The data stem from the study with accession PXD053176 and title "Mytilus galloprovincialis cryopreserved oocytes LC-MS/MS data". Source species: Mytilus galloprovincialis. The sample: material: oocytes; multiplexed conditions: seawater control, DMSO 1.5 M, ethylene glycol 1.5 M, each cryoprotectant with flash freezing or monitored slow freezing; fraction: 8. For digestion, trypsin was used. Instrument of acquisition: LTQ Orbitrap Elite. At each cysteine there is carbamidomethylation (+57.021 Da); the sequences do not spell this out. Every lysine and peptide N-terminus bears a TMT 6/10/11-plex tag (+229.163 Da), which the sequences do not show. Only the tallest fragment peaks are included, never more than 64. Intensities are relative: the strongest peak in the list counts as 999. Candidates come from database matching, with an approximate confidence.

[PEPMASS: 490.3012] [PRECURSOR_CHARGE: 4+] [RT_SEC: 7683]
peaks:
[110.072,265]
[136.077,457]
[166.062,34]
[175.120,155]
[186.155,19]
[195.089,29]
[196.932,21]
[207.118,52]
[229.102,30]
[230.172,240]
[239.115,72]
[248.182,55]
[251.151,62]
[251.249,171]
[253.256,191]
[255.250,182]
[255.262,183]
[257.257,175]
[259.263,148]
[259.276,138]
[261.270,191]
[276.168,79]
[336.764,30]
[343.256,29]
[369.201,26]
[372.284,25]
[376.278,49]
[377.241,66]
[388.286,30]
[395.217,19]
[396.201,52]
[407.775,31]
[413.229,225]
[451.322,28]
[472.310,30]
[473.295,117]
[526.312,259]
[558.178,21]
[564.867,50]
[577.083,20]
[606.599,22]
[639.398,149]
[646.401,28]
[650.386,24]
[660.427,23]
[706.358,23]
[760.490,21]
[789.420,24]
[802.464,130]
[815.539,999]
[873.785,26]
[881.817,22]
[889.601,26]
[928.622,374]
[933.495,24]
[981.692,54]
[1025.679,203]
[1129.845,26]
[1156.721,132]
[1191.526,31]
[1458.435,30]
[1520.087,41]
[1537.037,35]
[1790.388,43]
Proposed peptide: KLDLPMYLIHTR - near certain
PTMs: only the fixed ones
Chemical formula: C85[13C]8H154N20[15N]2O21S
Theoretical neutral mass: 1957.1589 Da
Precursor error: +8.6 ppm
Backbone bonds with an ion: 9 of 11
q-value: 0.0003
Organism: Mytilus galloprovincialis
Stretches of unproven order: K1-D3
Annotation: 175.120 -> y1, 276.168 -> y2, 413.229 -> y3, 207.118 -> y3++, 526.312 -> y4, 639.398 -> y5, 802.464 -> y6, 933.495 -> y7, 815.539 -> b3, 928.622 -> b4, 1025.679 -> b5, 1156.721 -> b6, 395.217 -> y3-H2O, 396.201 -> y3-NH3, 229.102 -> int PM, 239.115 -> int HT, 251.151 -> int IH, 110.072 -> imm(H), 136.077 -> imm(Y), 230.172 -> intact tag